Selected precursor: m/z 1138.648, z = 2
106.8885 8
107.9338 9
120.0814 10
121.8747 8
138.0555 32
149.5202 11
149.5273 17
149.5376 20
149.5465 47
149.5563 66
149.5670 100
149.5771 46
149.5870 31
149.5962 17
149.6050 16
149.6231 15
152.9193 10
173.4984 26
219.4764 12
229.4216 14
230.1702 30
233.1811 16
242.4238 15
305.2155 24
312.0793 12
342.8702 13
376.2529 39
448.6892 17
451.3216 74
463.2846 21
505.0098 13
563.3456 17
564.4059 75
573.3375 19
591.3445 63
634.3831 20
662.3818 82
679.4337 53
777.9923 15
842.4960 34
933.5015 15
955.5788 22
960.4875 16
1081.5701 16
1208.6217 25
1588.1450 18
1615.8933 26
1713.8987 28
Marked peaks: y1 +K(tmtpro) (451.3216) | y2 +L (564.4059) | y3 +D (679.4337) | y4 +Y (842.4960) | y5 +L (955.5788) | b1 +(tmtpro)-A (376.2529) | b2 +S (463.2846) | b3 +Q (591.3445) | b4 +A (662.3818) | b7 +PSS (933.5015) | b9 +FQ (1208.6217) | b3-H2O (573.3375) | a3 (563.3456) | a4 (634.3831) | imm(F) (120.0814) | whole tag (305.2155)
Match: (tmtpro)-ASQAPSSFQLLYDLK(tmtpro)
Chance of being right: 99%
Cleavages seen: 11 of 14 | From protein: C-1-tetrahydrofolate synthase, cytoplasmic (Mthfd1, Q922D8) | Residues: 805-819 | Stretches of unproven order: P5-S7, F8-Q9

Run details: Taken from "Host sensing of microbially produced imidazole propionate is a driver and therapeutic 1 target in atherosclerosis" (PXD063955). Species sampled: Mus musculus. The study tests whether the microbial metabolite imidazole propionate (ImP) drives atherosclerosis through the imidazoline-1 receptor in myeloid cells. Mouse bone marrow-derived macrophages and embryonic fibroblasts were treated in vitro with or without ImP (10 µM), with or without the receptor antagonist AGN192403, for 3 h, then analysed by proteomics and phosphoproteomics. Digest: trypsin. Acquired on Orbitrap Fusion with HCD.